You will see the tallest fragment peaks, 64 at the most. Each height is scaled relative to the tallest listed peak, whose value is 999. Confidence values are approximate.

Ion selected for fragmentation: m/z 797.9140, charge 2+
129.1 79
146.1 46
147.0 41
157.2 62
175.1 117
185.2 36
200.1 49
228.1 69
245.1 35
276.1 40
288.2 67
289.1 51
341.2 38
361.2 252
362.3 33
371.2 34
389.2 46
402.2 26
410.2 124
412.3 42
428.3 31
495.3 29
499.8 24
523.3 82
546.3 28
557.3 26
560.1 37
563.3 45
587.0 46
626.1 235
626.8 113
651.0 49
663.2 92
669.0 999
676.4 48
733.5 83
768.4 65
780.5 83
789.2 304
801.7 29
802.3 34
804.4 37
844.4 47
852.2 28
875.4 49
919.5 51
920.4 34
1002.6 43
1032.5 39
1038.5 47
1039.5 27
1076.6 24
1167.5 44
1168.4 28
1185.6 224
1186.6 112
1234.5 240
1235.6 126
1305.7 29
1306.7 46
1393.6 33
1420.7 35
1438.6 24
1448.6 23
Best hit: ALSREYAQLSDVSR
Assignment confidence: confident
Other possibilities: n/a
Modifications: none
Calculated mass: 1593.8111 Da
Neutral mass: 1593.813 Da
Annotation: 175.1 = y1; 361.2 = y3; 563.3 = y5; 676.4 = y6; 804.4 = y7; 875.4 = y8; 1038.5 = y9; 1167.5 = y10; 185.2 = b2; 428.3 = b4; 557.3 = b5; 919.5 = b8; 1032.5 = b9; 1234.5 = b11; 1420.7 = b13; 245.1 = y2-NH3; 546.3 = y5-NH3; 1306.7 = y11-NH3; 1393.6 = y12-NH3; 410.2 = b4-H2O; 789.2 = prec-H2O 2+; 362.3 = y3 isotope; 920.4 = b8 isotope; 1039.5 = y9 isotope; 1168.4 = y10 isotope; 1235.6 = b11 isotope

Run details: Proteolysis: trypsin. Which instrument and fragmentation? Orbitrap Fusion and HCD. Expect fragment mass errors of up to 0.5 m/z.